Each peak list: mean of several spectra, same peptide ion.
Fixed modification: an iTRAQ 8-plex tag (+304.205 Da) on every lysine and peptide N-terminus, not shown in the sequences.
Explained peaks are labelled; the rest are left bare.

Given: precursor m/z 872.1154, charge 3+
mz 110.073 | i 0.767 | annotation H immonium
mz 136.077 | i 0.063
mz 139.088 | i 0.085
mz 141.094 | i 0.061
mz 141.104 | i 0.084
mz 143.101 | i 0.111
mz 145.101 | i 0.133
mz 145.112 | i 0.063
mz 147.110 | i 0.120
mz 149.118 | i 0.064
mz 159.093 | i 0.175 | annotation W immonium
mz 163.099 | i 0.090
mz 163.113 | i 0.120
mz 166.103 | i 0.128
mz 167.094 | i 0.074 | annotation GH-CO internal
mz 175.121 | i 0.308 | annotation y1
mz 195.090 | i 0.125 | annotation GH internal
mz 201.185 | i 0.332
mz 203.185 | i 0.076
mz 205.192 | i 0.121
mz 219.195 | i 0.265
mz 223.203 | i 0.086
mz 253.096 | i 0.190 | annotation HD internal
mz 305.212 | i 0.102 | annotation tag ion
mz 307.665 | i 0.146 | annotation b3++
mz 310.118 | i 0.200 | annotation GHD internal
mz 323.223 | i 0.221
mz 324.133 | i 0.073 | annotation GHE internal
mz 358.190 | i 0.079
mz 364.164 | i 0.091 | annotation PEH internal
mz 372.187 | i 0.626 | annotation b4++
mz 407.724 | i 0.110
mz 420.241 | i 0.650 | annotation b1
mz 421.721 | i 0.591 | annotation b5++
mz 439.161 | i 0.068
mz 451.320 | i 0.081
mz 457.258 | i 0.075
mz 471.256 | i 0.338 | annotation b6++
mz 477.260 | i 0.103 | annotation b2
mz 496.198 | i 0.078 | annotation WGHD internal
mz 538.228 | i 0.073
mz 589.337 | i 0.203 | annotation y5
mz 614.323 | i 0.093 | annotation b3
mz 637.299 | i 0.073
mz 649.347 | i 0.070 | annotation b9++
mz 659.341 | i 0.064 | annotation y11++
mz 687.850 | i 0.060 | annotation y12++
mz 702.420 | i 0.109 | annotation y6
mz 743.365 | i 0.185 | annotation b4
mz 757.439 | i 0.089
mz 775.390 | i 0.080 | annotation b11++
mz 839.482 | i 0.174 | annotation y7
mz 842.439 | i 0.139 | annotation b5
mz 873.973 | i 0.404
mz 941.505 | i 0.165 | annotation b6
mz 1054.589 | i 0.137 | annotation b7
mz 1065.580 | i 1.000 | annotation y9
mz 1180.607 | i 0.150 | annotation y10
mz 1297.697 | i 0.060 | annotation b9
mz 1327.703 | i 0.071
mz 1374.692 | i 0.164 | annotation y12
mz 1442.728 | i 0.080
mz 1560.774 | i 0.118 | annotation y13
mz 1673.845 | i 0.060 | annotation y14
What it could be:
#1 N[+0.9840]GHEVVLWGHDPEHIATLER 0.99
Chemical formula: C109[13C]7H176N33[15N]O35; Explained intensity: 69%; Species: Escherichia coli; Residues the ladder does not order: P12-E13, A16-E19

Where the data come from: organism=Escherichia coli. MS2 fragmentation method: HCD.